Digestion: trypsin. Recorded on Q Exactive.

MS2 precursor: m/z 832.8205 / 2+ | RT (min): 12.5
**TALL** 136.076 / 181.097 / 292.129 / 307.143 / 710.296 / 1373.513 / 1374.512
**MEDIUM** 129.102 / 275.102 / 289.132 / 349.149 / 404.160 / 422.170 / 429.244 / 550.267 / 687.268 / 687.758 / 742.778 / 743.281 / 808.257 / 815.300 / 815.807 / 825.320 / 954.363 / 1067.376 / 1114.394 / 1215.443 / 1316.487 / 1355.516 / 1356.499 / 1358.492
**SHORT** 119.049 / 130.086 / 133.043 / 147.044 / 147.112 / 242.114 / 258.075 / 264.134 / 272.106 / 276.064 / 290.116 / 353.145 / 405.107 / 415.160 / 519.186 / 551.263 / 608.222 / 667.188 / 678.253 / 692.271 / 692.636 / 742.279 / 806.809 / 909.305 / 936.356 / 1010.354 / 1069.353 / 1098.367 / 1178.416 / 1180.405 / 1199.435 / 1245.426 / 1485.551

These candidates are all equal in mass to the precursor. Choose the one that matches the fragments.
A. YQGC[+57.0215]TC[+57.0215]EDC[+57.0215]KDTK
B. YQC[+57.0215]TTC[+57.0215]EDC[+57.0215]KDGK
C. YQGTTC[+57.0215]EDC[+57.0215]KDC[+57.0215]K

Which one? C, YQGTTC[+57.0215]EDC[+57.0215]KDC[+57.0215]K.

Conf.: secure
Peak annotations: 129.10 is y1-H2O, 130.09 is y1-NH3, 133.04 is immonium C(cam), 136.08 is immonium Y, 147.11 is y1, 264.13 is a2, 275.10 is b2-NH3, 276.06 is int. DC[+57.0215], 289.13 is y2-H2O, 290.12 is y2-NH3, 292.13 is b2, 307.14 is y2, 349.15 is b3, 404.16 is y3-H2O, 405.11 is int. C[+57.0215]ED, 422.17 is y3, 519.19 is int. DC[+57.0215]KD, 550.27 is y4, 608.22 is y9++, 678.25 is y11-H2O++, 710.30 is y5, 742.28 is y12-H2O++, 742.78 is y12-NH3++, 743.28 is y12-NH3++ isotope, 825.32 is y6, 936.36 is y7-H2O, 954.36 is y7, 1114.39 is y8, 1215.44 is y9, 1316.49 is y10, 1358.49 is b11, 1373.51 is y11, 1374.51 is y11 isotope